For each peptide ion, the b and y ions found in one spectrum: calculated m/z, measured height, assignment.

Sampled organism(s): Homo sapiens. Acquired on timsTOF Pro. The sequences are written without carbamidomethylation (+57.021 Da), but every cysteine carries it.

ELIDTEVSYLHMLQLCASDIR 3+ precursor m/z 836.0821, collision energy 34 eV
471.245,736 (b4)|561.299,479 (y5)|672.332,378 (y11++)|701.335,270 (b6)|721.330,297 (y6)|
800.404,331 (b7)|810.405,439 (y13++)|834.414,425 (y7)|853.921,763 (y14++)|903.456,749 (y15++)|
962.472,391 (y8)|967.977,466 (y16++)|1018.501,580 (y17++)|1052.508,999 (b18++)|1075.556,554 (y9)|
1076.014,526 (y18++)|1132.556,756 (y19++)

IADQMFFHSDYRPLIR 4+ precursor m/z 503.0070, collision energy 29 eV
288.203,450 (y2)|409.256,555 (y6++)|466.769,789 (y7++)|498.340,684 (y4)|510.285,724 (y8++)|
578.815,999 (y9++)|652.349,979 (y10++)|725.883,784 (y11++)|756.340,320 (b12++)|791.403,555 (y12++)|
817.504,340 (y6)|932.531,325 (y7)|1019.563,305 (y8)

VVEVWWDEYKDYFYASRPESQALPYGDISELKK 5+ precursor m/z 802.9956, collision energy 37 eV
328.187,524 (b3)|427.255,409 (b4)|445.253,196 (y8++)|575.311,409 (y10++)|604.366,210 (y5)|
613.334,307 (b5)|631.853,363 (y11++)|717.451,398 (y6)|832.477,213 (y7)|889.499,999 (y8)|
1052.562,363 (y9)|1126.582,189 (y20++)|1149.615,314 (y10)|1200.116,255 (y21++)|1339.614,227 (b21++)|
1375.132,300 (b22++)

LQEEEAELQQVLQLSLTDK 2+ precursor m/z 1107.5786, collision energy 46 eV
363.187,853 (y3)|476.271,755 (y4)|500.235,739 (b4)|563.304,999 (y5)|629.278,479 (b5)|
676.388,707 (y6)|829.357,528 (b7)|917.530,820 (y8)|942.441,674 (b8)|1144.657,715 (y10)|
1297.627,406 (b11)|1410.711,179 (b12)|1585.880,723 (y14)

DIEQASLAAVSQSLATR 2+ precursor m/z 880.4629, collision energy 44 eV
276.167,784 (y2)|347.204,481 (y3)|460.288,266 (y4)|547.320,451 (y5)|557.257,740 (b5)|
644.289,747 (b6)|762.410,674 (y7)|861.479,592 (y8)|899.447,155 (b9)|932.516,999 (y9)|
998.515,400 (b10)|1003.553,851 (y10)|1203.669,525 (y12)|1274.706,377 (y13)

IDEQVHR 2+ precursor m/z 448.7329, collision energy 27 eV
312.178,392 (y2)|411.246,410 (y3)|539.305,283 (y4)|668.347,999 (y5)|722.347,301 (b6)|
783.374,799 (y6)

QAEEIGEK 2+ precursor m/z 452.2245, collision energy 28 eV
276.155,999 (y2)|333.177,615 (y3)|446.261,950 (y4)|575.304,354 (y5)|628.294,345 (b6)|
704.346,588 (y6)|757.336,88 (b7)|775.383,287 (y7)

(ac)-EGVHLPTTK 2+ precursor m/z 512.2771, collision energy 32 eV
248.160,138 (y2)|349.208,180 (y3)|446.261,258 (y4)|578.293,999 (b5)|675.346,82 (b6)|
776.394,143 (b7)|795.472,50 (y7)|877.441,60 (b8)

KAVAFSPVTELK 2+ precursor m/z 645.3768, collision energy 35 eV
260.197,700 (y2)|299.208,631 (b3)|389.239,416 (y3)|490.287,839 (y4)|517.313,423 (b5)|
604.345,999 (b6)|686.408,930 (y6)|701.398,472 (b7)|773.440,583 (y7)|800.466,590 (b8)|
901.514,347 (b9)|920.509,319 (y8)|991.546,520 (y9)|1030.557,451 (b10)|1090.614,618 (y10)|
1161.651,76 (y11)

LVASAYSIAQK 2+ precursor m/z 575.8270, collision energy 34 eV
346.208,999 (y3)|459.293,622 (y4)|546.325,914 (y5)|692.361,613 (b7)|709.388,801 (y6)|
780.425,245 (y7)|867.457,613 (y8)|938.494,848 (y9)|1037.563,519 (y10)

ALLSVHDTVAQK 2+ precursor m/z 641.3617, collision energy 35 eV
346.208,773 (y3)|385.245,599 (b4)|546.325,586 (y5)|661.352,639 (y6)|736.399,659 (b7)|
798.410,999 (y7)|837.446,639 (b8)|897.479,466 (y8)|936.515,566 (b9)|984.511,146 (y9)|
1007.552,346 (b10)|1097.595,413 (y10)

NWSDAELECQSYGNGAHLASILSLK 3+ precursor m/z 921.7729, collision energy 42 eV
301.130,999 (b2)|347.229,730 (y3)|388.162,260 (b3)|574.226,881 (b5)|612.359,462 (y12++)|
640.870,881 (y13++)|660.429,630 (y6)|703.268,856 (b6)|722.401,638 (y14++)|731.466,420 (y7)|
765.917,940 (y15++)|816.352,512 (b7)|829.947,646 (y16++)|844.550,445 (y8)|909.962,714 (y17++)|
945.395,269 (b8)|974.483,411 (y18++)|981.609,437 (y9)|1016.926,269 (b18++)|1031.025,714 (y19++)|
1095.547,646 (y20++)|1105.426,663 (b9)|1109.668,327 (y11)|1131.065,949 (y21++)|1188.579,823 (y22++)|
1232.095,781 (y23++)|1280.732,76 (y13)|1658.886,193 (y16)

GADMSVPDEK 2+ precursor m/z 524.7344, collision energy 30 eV
276.155,939 (y2)|391.182,999 (y3)|462.165,331 (b5)|488.235,803 (y4)|587.304,668 (y5)|
674.336,380 (y6)|805.376,456 (y7)|920.403,168 (y8)